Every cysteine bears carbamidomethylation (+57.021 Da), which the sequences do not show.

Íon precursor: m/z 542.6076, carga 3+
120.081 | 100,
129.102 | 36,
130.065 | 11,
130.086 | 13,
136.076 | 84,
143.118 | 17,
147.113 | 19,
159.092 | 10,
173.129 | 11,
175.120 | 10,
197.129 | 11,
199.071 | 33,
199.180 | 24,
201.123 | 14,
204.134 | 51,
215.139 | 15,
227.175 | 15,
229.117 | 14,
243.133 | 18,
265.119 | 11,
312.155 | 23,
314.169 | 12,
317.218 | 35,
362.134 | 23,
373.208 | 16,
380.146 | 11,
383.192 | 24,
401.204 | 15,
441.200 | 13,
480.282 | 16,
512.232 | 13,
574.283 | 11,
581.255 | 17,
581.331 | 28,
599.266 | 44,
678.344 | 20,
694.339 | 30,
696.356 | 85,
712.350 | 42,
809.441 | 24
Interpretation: EISFAYEVLSNPEK
Confidence: 0.90
Modifications: none
Precursor error: +1.5 ppm
Matched intensity: 33%
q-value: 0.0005
Protein: DnaJ homolog subfamily A member 2 (Dnaja2, Q9QYJ0)
Residues: 49-62
Species: Mus musculus
Residues whose order the peaks leave open: E1-I2, S3-L9, S10-N11, P12-E13
Peaks accounted for: Imm-F (120.08), Imm-Y (136.08), y1-H2O (129.10), b3-H2O (312.16), y1 (147.11), b2 (243.13), y3 (373.21), a2 (215.14), y1-NH3 (130.09), y5 (574.28)

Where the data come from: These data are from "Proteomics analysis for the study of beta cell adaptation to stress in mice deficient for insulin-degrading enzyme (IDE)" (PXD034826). The sample derives from Mus musculus. The sample: strain: NOD; material: pancreatic islets. Protease: trypsin. Spectrometer: timsTOF. Note that fragments of known charge are reported as if singly charged.